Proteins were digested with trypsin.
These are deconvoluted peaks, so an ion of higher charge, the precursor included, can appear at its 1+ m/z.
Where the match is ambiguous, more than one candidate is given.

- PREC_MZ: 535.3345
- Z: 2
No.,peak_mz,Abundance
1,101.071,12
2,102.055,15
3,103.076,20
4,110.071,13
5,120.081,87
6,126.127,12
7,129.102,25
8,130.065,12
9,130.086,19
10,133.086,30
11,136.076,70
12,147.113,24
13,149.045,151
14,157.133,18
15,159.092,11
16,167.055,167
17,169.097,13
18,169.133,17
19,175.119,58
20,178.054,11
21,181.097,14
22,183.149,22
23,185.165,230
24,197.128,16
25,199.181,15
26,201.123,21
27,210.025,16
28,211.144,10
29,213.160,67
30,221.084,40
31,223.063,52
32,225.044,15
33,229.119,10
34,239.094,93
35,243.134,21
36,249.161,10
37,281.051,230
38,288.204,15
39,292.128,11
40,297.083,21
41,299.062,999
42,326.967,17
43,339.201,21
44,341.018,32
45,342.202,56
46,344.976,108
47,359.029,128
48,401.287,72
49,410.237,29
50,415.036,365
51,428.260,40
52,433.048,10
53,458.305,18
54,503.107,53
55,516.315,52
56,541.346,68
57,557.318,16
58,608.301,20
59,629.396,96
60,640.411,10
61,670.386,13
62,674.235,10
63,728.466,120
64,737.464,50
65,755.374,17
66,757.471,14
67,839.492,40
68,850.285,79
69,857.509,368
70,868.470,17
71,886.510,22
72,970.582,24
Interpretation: VIEVLDLLR - high
Molecular formula: C49H88N12O14
Mass error: +0.1 ppm
Backbone bonds with an ion: 7 of 8
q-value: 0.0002
Explained peaks: 857.509 = y7 | 185.165 = a2 | 728.466 = y6 | 629.396 = y5 | 401.287 = y3 | 213.160 = b2 | 175.119 = y1 | 342.202 = b3 | 516.315 = y4 | 839.492 = y7-H2O | 288.204 = y2 | 102.055 = imm(E)